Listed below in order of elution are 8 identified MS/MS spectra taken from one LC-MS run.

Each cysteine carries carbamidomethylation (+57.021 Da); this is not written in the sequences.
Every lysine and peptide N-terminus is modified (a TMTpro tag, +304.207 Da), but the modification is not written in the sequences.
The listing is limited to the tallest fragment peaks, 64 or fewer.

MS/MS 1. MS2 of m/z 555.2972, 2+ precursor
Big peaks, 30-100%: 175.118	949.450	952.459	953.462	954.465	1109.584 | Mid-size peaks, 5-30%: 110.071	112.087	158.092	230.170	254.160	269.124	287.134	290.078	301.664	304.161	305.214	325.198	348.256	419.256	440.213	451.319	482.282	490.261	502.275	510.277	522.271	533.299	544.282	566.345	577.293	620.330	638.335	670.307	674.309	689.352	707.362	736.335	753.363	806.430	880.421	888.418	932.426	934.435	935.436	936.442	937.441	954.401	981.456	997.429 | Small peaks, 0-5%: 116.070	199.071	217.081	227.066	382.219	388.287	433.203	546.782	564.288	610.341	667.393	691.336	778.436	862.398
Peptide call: NNSSVER
ID confidence: 0.99
Labelled peaks: {"y1 +R": 175.12, "y2 +E": 304.16, "y4 +SV": 490.26, "y5 +S": 577.29, "y6 +N": 691.34, "b1 +N": 419.26, "b2 +N": 533.30, "b3 +S": 620.33, "b4 +S": 707.36, "b5 +V": 806.43, "y1-NH3": 158.09, "y2-NH3": 287.13, "y6-NH3": 674.31, "b4-H2O": 689.35, "a5": 778.44, "parent-NH3++": 546.78, "parent": 1109.58, "R-NH3 immonium": 112.09, "intact tag": 305.21}

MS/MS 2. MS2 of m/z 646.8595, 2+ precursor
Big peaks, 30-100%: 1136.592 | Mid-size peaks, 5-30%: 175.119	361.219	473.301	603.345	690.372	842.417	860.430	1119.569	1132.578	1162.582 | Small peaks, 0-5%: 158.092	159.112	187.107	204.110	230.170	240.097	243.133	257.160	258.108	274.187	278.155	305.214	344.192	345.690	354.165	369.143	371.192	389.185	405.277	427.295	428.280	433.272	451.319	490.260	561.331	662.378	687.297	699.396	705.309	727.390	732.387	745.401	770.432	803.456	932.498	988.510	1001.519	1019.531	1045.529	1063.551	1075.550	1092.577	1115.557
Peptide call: QQELESVR
ID confidence: 0.99
Labelled peaks: {"y1 +R": 175.12, "y2 +V": 274.19, "y3 +S": 361.22, "y4 +E": 490.26, "y5 +L": 603.35, "y6 +E": 732.39, "b1 +Q": 433.27, "b2 +Q": 561.33, "b3 +E": 690.37, "b4 +L": 803.46, "b5 +E": 932.50, "b6 +S": 1019.53, "y1-NH3": 158.09, "y2-NH3": 257.16, "y3-NH3": 344.19, "b6-H2O": 1001.52, "a1": 405.28, "a3": 662.38, "QEL internal": 371.19, "intact tag": 305.21}

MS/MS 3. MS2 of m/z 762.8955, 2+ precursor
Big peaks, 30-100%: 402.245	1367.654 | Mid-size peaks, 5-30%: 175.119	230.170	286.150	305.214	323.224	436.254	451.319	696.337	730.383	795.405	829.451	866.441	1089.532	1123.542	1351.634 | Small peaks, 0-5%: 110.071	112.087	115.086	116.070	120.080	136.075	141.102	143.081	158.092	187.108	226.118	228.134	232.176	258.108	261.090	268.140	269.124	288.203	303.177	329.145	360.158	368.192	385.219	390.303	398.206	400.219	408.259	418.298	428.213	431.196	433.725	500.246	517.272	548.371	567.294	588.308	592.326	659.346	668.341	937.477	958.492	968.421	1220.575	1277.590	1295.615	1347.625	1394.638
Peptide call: MMEVAAADVQR
ID confidence: 0.99
Labelled peaks: {"y1 +R": 175.12, "y2 +Q": 303.18, "y3 +V": 402.25, "y4 +D": 517.27, "y5 +A": 588.31, "y6 +A": 659.35, "y7 +A": 730.38, "y8 +V": 829.45, "y9 +E": 958.49, "y10 +M": 1089.53, "b1 +M": 436.25, "b2 +M": 567.29, "b3 +E": 696.34, "b4 +V": 795.41, "b5 +A": 866.44, "b6 +A": 937.48, "b8 +AD": 1123.54, "y1-NH3": 158.09, "y2-NH3": 286.15, "y3-NH3": 385.22, "y4-NH3": 500.25, "a1": 408.26, "a3": 668.34, "AA-CO internal": 115.09, "AA internal": 143.08, "VQ internal": 228.13, "AAD internal": 258.11, "ME internal": 261.09, "AAAD internal": 329.15, "MEV internal": 360.16, "MEVA internal": 431.20, "R-NH3 immonium": 112.09, "intact tag": 305.21}

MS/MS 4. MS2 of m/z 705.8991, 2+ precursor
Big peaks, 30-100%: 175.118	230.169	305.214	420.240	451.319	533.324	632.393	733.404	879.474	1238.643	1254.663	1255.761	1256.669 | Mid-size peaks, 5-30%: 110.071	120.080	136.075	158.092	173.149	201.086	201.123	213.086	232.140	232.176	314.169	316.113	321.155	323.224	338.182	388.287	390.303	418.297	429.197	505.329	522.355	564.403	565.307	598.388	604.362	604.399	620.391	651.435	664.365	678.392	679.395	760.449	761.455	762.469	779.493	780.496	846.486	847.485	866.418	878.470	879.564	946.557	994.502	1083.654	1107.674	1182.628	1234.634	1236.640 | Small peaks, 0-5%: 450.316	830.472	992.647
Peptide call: LDAELVQYR
ID confidence: 0.99
Labelled peaks: {"y1 +R": 175.12, "y2 +Y": 338.18, "y4 +VQ": 565.31, "y5 +L": 678.39, "y7 +AE": 878.47, "b1 +L": 418.30, "b2 +D": 533.32, "b3 +A": 604.36, "b4 +E": 733.40, "b5 +L": 846.49, "y1-NH3": 158.09, "y2-NH3": 321.16, "a1": 390.30, "a2": 505.33, "AEL internal": 314.17, "DAE internal": 316.11, "DAEL internal": 429.20, "Y immonium": 136.08, "intact tag": 305.21}

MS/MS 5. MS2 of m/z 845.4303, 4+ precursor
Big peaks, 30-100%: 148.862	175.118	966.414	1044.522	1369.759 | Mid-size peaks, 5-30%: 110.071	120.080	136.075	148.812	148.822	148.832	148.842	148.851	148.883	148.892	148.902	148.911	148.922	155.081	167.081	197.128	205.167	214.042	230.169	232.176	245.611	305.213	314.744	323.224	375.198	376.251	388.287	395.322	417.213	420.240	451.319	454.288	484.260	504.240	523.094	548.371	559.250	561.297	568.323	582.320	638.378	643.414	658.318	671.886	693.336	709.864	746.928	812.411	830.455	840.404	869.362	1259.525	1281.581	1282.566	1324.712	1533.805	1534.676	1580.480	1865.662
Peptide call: DESGFPKPPSYNVATTLPSYDEAER
ID confidence: 0.90
Labelled peaks: {"y1 +R": 175.12, "y3 +AE": 375.20, "y4 +E": 504.24, "y7 +SYD": 869.36, "y8 +P": 966.41, "b1 +D": 420.24, "b4 +ESG": 693.34, "b5 +F": 840.40, "b7 +PK": 1369.76, "a5": 812.41, "PPSYN internal": 559.25, "PPSYNV internal": 658.32, "F immonium": 120.08, "Y immonium": 136.08, "intact tag": 305.21}

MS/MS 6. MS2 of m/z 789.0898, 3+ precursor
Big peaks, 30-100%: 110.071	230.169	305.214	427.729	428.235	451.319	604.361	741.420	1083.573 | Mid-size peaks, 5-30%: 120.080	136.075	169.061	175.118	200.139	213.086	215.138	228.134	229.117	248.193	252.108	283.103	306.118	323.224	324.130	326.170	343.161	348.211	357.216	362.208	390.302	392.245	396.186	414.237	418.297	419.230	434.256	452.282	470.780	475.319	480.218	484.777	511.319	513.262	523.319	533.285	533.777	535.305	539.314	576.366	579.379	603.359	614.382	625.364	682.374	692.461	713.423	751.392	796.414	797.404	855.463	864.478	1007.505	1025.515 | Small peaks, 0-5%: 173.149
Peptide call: ETFNQTVGTFDELQK
ID confidence: 0.90
Labelled peaks: {"y1 +K": 451.32, "y2 +Q": 579.38, "y3 +L": 692.46, "b1 +E": 434.26, "b2 +T": 535.31, "b3 +F": 682.37, "b4 +N": 796.41, "b6 +QT": 1025.52, "b6-H2O": 1007.51, "F immonium": 120.08, "intact tag": 305.21}

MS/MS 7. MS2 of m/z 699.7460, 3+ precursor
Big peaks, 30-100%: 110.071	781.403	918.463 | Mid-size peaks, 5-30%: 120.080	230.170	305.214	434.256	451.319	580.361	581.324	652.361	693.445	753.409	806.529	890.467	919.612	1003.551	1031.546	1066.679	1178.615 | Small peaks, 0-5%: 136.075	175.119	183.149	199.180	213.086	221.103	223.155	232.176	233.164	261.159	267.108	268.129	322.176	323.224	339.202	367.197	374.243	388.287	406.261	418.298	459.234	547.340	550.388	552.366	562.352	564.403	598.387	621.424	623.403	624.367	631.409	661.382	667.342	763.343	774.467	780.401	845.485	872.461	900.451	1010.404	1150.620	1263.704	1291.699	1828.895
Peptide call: EFAEHIFLLIEK
ID confidence: 0.99
Labelled peaks: {"y1 +K": 451.32, "y2 +E": 580.36, "y3 +I": 693.45, "y4 +L": 806.53, "y5 +L": 919.61, "y6 +F": 1066.68, "b1 +E": 434.26, "b2 +F": 581.32, "b3 +A": 652.36, "b4 +E": 781.40, "b5 +H": 918.46, "b6 +I": 1031.55, "b7 +F": 1178.62, "b8 +L": 1291.70, "y2-H2O": 562.35, "b5-H2O": 900.45, "a1": 406.26, "a3": 624.37, "a4": 753.41, "a5": 890.47, "a6": 1003.55, "a7": 1150.62, "a8": 1263.70, "IF-CO internal": 233.16, "IF internal": 261.16, "EH internal": 267.11, "IFL internal": 374.24, "H immonium": 110.07, "F immonium": 120.08, "intact tag": 305.21}

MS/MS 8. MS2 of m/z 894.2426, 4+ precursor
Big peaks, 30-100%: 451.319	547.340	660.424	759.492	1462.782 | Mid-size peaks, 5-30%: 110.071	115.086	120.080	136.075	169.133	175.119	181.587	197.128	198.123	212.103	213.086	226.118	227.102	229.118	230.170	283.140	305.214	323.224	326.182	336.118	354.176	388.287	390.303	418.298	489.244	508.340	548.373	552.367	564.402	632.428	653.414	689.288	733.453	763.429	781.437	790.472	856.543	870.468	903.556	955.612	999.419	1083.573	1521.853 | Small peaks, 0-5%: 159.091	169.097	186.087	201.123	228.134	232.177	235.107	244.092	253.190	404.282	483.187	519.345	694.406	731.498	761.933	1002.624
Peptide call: LELVPVPQGAYGDFYVGDAYLVLHTTK
ID confidence: 0.99
Labelled peaks: {"y1 +K": 451.32, "y2 +T": 552.37, "y3 +T": 653.41, "y4 +H": 790.47, "y5 +L": 903.56, "y6 +V": 1002.62, "y11": 1521.85, "b1 +L": 418.30, "b2 +E": 547.34, "b3 +L": 660.42, "b4 +V": 759.49, "b5 +P": 856.54, "b6 +V": 955.61, "a1": 390.30, "a2": 519.35, "a3": 632.43, "a4": 731.50, "VP-CO internal": 169.13, "QG internal": 186.09, "VP internal": 197.13, "PQ-CO internal": 198.12, "PQ internal": 226.12, "AY internal": 235.11, "GDA internal": 244.09, "PQG internal": 283.14, "YGD internal": 336.12, "PQGA internal": 354.18, "YGDF internal": 483.19, "H immonium": 110.07, "F immonium": 120.08, "Y immonium": 136.08, "intact tag": 305.21}

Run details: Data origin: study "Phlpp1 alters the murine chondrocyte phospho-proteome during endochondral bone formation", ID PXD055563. The biological material was derived from Mus musculus. The digestion used trypsin. Acquired on Orbitrap Fusion Lumos.